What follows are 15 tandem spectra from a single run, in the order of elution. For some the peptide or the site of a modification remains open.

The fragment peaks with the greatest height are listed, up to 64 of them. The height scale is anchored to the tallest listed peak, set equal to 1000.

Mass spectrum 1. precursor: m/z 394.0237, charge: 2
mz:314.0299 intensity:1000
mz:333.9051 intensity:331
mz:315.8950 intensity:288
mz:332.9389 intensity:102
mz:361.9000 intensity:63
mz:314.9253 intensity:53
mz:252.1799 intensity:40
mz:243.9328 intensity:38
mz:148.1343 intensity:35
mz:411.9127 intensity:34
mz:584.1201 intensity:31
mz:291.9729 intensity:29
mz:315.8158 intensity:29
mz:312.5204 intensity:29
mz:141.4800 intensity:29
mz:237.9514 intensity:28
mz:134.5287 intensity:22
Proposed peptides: not identified

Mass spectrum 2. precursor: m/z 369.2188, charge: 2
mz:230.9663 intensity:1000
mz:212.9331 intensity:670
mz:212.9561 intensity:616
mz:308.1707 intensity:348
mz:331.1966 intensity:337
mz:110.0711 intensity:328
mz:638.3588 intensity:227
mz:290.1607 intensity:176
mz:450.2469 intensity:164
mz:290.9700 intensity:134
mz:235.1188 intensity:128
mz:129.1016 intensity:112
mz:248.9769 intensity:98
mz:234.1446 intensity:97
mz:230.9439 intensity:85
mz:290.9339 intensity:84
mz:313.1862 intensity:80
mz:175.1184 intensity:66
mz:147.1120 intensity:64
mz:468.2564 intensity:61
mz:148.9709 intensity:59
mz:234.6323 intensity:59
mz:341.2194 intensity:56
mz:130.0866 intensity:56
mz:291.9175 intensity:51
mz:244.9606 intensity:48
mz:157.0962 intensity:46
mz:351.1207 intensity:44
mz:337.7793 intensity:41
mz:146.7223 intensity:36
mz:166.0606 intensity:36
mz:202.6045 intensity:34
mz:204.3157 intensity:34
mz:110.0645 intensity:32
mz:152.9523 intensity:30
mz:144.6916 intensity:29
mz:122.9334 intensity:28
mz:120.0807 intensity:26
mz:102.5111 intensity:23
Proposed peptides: {"GHIVPSK": "15%", "VLGPHSK": "10%", "something else": "75%"}
The evidence is split between these peptides.
Peak assignments under the best match: 147.11 -> y1 | 234.14 -> y2 | 331.20 -> y3 | 308.17 -> b3 | 129.10 -> y1-H2O | 130.09 -> y1-NH3 | 313.19 -> y3-H2O | 290.16 -> b3-H2O | 110.07 -> immonium H

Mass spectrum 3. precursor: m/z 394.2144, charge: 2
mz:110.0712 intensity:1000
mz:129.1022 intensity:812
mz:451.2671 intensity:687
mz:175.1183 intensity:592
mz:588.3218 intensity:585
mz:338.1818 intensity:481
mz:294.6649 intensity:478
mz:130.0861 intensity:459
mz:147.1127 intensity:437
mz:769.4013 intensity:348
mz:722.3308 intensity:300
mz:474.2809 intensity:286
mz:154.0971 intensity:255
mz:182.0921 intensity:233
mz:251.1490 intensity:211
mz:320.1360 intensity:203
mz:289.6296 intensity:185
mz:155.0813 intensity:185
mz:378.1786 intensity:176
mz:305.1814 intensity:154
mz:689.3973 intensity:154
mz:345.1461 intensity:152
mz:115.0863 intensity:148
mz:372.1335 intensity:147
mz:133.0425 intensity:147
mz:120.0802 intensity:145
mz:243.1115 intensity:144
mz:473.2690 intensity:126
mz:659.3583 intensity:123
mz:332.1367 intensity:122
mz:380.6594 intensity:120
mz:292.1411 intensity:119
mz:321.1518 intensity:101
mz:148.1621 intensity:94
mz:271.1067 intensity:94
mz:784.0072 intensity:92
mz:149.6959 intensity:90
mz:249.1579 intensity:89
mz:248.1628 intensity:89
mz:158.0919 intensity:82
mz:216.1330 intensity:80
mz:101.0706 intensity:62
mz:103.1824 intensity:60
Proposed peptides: unidentified

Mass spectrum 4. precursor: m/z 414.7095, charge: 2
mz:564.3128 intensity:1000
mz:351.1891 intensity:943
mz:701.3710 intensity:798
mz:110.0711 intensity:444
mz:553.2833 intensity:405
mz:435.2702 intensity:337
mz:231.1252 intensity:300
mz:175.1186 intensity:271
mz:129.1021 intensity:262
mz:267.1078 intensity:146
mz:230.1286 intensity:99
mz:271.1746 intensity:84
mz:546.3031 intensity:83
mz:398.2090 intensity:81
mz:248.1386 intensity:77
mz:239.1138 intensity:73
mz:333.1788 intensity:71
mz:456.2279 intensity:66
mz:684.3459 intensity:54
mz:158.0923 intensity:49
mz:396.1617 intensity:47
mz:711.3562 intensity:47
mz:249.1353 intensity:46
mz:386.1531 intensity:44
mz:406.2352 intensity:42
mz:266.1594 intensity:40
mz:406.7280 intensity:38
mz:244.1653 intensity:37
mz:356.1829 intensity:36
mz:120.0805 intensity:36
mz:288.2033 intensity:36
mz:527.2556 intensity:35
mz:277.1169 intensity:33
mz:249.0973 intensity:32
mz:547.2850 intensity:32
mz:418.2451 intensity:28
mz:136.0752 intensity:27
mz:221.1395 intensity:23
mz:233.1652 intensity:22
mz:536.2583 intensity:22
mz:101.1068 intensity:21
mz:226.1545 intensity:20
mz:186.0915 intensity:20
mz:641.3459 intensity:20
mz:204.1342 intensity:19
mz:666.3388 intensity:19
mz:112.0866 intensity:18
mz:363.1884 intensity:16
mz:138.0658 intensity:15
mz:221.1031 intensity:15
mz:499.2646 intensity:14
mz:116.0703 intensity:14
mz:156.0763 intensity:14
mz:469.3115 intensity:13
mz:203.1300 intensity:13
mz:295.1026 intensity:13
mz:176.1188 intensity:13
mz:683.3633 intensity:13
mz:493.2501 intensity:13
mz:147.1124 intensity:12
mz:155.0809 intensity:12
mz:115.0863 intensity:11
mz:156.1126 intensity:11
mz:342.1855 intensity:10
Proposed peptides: no peptide assigned

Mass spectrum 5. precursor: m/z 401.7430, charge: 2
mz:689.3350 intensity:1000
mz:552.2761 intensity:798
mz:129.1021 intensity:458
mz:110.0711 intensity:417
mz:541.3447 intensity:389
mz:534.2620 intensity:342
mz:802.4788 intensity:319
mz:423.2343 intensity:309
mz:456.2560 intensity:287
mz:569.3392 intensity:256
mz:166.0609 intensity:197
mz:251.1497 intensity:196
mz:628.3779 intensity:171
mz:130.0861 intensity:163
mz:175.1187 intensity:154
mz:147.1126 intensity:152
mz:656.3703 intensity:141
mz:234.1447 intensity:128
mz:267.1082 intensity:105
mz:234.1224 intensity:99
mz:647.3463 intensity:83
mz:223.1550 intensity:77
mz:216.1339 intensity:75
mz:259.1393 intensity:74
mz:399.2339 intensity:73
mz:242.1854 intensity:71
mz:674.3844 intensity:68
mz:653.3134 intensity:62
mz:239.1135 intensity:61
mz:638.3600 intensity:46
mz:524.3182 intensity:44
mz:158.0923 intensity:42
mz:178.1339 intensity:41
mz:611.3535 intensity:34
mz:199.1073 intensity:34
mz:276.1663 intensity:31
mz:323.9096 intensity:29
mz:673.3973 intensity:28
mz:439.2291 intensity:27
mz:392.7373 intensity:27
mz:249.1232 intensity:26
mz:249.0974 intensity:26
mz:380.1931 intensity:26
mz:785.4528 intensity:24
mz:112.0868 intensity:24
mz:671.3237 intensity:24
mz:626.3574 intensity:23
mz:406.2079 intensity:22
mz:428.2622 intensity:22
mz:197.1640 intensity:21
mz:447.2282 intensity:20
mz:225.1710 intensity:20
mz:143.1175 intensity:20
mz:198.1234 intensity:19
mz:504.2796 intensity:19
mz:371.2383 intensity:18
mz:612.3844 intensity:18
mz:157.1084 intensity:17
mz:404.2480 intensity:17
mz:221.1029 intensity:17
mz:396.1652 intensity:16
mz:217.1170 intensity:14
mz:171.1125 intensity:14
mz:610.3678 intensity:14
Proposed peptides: {"RLEGLSK": "55%", "something else": "45%"}
Peak assignments: 147.11 -> y1 | 234.14 -> y2 | 404.25 -> y4 | 399.23 -> b3 | 456.26 -> b4 | 569.34 -> b5 | 656.37 -> b6 | 129.10 -> y1-H2O | 130.09 -> y1-NH3 | 216.13 -> y2-H2O | 217.12 -> y2-NH3 | 439.23 -> b4-NH3 | 276.17 -> b5-H2O(2+) | 638.36 -> b6-H2O | 371.24 -> a3 | 428.26 -> a4 | 541.34 -> a5 | 628.38 -> a6 | 392.74 -> precursor-H2O(2+) | 802.48 -> precursor | 112.09 -> immonium R-NH3

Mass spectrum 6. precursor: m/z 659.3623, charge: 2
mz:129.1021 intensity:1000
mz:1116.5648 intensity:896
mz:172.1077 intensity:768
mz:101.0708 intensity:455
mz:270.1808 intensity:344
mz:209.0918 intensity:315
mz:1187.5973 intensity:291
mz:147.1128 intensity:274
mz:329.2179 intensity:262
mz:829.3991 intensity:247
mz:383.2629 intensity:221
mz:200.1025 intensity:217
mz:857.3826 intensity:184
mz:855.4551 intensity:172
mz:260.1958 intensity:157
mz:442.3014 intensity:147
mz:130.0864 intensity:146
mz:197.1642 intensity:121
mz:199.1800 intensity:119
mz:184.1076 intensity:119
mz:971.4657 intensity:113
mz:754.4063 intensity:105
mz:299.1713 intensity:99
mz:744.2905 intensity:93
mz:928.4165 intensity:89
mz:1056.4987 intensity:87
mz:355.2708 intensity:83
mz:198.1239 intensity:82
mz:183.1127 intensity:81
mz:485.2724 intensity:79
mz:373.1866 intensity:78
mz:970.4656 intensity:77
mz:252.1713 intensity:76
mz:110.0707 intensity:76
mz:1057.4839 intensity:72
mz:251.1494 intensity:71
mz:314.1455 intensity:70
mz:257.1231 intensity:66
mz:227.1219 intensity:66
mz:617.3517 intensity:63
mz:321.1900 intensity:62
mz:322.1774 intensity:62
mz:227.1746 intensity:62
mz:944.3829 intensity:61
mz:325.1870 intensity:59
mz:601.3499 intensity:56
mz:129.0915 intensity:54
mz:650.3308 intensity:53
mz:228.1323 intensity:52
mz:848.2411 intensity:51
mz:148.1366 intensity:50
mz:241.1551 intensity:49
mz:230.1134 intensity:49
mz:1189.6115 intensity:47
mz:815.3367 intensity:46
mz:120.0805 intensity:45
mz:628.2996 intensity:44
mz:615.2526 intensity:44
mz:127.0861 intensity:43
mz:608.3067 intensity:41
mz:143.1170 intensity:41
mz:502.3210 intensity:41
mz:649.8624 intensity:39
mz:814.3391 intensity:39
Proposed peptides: no confident match

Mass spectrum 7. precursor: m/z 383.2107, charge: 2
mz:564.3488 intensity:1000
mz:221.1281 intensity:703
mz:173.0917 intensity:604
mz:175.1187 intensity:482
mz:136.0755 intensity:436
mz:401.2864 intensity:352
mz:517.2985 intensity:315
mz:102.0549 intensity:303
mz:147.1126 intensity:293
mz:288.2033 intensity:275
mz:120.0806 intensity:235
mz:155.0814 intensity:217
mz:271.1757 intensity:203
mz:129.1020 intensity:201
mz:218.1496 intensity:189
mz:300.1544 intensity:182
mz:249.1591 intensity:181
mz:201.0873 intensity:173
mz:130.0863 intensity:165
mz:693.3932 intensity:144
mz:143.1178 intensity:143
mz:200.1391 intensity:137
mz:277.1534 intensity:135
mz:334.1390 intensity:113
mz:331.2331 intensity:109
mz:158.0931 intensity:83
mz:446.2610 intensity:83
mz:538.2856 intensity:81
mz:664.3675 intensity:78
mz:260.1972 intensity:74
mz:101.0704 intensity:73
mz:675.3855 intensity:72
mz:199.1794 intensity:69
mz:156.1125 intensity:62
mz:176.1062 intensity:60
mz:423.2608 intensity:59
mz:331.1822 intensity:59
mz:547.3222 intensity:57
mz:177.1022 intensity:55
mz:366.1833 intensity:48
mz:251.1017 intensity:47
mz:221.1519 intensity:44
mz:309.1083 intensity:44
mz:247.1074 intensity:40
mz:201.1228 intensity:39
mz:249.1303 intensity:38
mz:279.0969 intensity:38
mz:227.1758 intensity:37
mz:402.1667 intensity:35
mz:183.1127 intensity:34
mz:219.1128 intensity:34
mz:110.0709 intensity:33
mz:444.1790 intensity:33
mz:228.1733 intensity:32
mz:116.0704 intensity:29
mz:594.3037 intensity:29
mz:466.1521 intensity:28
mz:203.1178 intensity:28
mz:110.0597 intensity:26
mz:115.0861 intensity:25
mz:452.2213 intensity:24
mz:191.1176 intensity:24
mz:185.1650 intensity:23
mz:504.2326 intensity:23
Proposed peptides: none found

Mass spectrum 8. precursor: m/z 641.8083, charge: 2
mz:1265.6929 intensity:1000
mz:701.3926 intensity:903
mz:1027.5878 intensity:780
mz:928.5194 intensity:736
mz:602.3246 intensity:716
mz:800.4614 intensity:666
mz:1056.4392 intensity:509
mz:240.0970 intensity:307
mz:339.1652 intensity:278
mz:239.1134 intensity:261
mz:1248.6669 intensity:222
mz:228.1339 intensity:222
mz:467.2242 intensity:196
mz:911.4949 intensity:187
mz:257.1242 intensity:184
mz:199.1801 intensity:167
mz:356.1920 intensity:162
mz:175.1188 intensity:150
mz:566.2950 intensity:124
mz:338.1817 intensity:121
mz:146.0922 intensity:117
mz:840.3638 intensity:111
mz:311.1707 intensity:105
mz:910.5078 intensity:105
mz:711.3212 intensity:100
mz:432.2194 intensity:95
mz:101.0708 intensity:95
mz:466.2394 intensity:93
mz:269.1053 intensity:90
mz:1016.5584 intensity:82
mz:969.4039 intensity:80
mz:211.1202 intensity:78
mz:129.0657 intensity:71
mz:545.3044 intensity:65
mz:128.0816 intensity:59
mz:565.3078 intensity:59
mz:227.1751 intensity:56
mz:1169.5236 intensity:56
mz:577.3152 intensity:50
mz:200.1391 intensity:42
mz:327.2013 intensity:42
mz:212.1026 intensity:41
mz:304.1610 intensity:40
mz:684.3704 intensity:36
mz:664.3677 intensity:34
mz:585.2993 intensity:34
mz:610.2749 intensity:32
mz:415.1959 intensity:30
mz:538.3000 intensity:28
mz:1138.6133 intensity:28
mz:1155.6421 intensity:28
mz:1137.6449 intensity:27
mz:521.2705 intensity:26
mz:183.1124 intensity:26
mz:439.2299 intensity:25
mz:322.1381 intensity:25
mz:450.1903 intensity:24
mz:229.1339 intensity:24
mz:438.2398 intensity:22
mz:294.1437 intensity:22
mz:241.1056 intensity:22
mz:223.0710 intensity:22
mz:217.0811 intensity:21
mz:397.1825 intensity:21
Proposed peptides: unassigned

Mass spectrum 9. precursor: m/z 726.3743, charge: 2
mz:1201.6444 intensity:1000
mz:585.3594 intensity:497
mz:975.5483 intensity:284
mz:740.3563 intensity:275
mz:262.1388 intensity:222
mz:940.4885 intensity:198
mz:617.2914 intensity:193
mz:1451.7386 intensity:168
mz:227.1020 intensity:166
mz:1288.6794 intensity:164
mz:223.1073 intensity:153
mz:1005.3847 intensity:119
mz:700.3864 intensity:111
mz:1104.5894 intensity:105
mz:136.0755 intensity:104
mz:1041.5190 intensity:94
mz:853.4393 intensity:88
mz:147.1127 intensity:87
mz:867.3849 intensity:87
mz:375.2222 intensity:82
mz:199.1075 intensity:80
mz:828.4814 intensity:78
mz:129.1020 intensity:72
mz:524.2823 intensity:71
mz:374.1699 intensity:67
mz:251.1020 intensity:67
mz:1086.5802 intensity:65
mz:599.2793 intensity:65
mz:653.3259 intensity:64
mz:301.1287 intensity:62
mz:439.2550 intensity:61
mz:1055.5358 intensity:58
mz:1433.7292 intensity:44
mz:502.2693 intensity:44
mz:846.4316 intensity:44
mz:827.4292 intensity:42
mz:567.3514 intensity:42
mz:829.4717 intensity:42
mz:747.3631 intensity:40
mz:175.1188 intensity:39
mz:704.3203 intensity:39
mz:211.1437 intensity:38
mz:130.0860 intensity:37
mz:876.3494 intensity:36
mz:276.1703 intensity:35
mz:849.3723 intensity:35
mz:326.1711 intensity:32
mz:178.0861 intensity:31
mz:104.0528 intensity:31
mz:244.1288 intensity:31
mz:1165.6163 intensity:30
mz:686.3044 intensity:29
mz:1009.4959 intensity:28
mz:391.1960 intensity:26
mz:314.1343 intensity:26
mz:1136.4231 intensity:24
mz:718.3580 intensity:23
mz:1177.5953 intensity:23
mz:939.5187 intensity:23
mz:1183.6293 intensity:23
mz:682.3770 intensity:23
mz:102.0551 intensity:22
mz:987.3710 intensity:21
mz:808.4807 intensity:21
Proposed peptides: {"YSPEFKDPLIDK": "99%"}
Molecular formula: C68H102N14O21
Calculated mass: 1450.7344 Da
Intensity explained: 72%
Peak assignments: 147.11 -> y1 | 262.14 -> y2 | 375.22 -> y3 | 585.36 -> y5 | 700.39 -> y6 | 828.48 -> y7 | 975.55 -> y8 | 1104.59 -> y9 | 1201.64 -> y10 | 1288.68 -> y11 | 251.10 -> b2 | 867.38 -> b7 | 653.33 -> b11(2+) | 129.10 -> y1-H2O | 130.09 -> y1-NH3 | 244.13 -> y2-H2O | 567.35 -> y5-H2O | 682.38 -> y6-H2O | 1086.58 -> y9-H2O | 1183.63 -> y10-H2O | 849.37 -> b7-H2O | 223.11 -> a2 | 1451.74 -> precursor | 199.11 -> int. PE-CO | 211.14 -> int. PL | 227.10 -> int. PE | 276.17 -> int. FK | 314.13 -> int. SPE | 326.17 -> int. DPL | 374.17 -> int. PEF | 391.20 -> int. FKD | 439.26 -> int. DPLI | 617.29 -> int. PEFKD | 102.06 -> immonium E | 136.08 -> immonium Y

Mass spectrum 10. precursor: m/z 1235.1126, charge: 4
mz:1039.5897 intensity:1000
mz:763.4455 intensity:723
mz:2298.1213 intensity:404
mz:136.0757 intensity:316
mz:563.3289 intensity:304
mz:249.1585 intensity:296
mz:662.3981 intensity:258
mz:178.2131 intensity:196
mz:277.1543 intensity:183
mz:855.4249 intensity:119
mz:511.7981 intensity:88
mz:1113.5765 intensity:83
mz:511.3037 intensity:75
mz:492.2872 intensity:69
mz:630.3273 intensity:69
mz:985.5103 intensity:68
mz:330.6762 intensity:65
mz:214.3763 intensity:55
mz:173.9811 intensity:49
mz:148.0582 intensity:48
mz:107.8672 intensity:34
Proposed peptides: unassigned

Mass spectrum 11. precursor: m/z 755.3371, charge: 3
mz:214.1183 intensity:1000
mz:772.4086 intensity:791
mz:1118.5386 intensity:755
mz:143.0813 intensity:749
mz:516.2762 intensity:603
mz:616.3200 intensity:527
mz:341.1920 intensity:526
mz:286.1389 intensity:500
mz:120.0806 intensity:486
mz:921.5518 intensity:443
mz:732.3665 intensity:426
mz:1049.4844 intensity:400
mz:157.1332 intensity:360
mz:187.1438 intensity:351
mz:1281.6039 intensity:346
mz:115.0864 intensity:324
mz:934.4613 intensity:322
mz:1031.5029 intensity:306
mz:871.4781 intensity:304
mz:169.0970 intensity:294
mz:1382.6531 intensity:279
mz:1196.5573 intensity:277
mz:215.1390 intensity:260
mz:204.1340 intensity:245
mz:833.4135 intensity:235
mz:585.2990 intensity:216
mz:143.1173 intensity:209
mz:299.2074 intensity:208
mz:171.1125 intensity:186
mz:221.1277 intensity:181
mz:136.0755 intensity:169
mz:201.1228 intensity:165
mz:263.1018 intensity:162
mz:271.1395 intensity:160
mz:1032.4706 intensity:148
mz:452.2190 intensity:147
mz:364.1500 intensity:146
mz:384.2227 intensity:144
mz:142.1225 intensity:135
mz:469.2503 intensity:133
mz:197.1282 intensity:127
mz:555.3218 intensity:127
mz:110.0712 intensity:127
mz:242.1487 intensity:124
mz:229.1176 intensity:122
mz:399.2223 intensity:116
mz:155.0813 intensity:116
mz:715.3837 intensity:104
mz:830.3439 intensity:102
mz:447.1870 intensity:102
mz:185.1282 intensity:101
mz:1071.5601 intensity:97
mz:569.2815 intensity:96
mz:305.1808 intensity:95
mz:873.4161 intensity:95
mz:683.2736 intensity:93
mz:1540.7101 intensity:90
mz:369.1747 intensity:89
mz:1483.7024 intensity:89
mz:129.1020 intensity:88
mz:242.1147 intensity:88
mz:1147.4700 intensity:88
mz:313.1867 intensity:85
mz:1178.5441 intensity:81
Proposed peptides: no reliable match

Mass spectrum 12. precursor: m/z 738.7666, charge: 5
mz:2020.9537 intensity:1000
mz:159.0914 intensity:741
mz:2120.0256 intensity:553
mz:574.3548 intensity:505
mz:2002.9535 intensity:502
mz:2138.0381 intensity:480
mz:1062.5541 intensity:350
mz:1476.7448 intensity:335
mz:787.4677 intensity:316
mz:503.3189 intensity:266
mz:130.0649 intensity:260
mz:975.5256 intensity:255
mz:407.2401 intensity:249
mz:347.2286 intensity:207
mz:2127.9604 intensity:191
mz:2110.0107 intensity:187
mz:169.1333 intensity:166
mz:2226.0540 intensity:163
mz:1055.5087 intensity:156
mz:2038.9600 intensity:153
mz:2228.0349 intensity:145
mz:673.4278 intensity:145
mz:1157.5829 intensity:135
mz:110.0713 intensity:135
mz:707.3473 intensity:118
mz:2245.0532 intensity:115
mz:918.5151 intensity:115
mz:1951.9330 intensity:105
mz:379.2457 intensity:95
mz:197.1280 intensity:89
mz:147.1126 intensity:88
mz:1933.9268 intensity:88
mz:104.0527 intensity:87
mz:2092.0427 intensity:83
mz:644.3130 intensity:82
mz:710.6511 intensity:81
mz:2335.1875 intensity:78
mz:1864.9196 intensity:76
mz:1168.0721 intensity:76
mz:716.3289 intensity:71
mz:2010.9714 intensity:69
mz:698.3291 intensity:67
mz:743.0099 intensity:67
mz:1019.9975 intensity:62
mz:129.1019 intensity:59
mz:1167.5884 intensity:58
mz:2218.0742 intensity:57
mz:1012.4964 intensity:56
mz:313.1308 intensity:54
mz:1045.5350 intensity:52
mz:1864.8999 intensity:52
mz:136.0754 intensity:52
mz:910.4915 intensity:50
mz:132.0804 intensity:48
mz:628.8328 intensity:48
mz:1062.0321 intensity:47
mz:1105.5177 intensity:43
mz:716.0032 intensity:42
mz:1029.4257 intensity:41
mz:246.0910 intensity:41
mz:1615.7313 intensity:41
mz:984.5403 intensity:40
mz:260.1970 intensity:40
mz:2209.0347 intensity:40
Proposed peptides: none found

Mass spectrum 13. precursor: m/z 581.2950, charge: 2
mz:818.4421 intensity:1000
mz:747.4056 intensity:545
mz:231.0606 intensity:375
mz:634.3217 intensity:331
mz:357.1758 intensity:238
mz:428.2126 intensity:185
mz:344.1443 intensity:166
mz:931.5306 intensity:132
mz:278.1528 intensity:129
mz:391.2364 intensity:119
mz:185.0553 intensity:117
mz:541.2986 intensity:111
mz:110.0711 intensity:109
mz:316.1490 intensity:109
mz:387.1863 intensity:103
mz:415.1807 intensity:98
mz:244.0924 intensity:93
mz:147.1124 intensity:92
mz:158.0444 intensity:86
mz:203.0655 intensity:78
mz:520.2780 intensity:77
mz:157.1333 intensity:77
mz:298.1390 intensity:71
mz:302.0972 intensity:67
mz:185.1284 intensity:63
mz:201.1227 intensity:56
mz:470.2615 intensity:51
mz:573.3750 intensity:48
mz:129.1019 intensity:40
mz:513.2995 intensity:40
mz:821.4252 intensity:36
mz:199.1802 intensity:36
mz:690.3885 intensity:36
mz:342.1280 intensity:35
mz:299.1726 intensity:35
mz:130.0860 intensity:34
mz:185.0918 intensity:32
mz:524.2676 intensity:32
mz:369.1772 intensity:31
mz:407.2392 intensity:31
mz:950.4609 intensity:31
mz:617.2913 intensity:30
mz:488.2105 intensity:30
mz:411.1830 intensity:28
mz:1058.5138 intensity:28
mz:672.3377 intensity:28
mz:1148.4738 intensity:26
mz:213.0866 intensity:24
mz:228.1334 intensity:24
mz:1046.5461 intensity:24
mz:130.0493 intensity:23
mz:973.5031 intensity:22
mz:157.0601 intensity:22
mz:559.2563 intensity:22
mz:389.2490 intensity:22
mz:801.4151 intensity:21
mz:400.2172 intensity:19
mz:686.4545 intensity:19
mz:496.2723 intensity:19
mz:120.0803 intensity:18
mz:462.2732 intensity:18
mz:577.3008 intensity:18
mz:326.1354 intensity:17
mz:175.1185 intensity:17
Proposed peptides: none found

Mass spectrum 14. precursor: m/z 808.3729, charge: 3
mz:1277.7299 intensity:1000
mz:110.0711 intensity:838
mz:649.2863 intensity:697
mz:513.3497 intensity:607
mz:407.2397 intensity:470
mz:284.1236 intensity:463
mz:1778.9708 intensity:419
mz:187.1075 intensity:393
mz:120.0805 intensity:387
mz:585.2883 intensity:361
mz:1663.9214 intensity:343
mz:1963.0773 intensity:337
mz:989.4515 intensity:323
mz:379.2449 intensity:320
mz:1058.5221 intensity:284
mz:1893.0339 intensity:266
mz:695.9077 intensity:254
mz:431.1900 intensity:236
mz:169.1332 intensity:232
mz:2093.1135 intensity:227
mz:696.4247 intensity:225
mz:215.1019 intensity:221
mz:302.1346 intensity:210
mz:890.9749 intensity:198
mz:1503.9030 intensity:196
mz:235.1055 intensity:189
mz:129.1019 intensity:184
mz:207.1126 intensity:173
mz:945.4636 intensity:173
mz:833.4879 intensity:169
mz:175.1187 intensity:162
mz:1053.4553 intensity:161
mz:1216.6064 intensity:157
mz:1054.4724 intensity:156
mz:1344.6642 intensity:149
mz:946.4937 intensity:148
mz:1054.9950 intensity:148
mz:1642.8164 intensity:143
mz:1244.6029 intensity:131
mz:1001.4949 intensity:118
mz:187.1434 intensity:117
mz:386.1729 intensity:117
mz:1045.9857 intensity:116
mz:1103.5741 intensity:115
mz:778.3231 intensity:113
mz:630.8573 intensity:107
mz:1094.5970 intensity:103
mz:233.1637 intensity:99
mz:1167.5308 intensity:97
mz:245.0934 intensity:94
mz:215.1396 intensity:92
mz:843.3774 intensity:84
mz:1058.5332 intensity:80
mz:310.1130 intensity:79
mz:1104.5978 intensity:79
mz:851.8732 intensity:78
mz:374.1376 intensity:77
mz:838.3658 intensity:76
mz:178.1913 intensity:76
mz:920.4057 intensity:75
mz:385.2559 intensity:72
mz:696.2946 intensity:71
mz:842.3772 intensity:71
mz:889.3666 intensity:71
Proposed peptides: no confident match

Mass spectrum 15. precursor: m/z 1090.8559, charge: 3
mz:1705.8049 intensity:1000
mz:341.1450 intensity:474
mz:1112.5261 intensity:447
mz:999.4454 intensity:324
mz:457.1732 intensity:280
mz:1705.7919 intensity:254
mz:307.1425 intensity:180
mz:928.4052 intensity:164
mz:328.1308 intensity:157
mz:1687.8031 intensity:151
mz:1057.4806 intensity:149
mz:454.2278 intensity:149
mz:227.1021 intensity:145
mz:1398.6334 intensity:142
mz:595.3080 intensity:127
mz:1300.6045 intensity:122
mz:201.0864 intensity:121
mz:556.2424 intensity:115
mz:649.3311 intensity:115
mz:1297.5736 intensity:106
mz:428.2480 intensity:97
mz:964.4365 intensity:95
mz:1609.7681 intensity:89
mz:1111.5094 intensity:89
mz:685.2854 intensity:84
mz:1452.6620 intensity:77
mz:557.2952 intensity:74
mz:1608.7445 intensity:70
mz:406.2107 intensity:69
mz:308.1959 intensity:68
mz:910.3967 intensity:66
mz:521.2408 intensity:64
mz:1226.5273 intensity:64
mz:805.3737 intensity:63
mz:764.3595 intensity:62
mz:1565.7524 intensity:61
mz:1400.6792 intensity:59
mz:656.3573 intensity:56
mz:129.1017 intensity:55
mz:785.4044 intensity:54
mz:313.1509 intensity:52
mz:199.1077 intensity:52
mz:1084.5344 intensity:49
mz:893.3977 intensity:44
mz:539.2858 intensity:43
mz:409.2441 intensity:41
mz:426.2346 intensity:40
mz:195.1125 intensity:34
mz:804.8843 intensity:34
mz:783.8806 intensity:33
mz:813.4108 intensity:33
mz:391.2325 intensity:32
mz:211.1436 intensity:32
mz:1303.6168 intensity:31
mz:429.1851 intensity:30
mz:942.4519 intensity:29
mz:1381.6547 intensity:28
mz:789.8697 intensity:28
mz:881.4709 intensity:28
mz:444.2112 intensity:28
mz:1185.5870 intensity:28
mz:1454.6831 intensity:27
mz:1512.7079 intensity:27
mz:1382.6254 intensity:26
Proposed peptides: no reliable match

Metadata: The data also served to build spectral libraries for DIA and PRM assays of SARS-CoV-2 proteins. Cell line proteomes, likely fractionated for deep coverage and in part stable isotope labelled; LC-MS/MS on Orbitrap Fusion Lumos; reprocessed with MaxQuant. Cleaved with trypsin. Analysis was carried out on Orbitrap Fusion Lumos.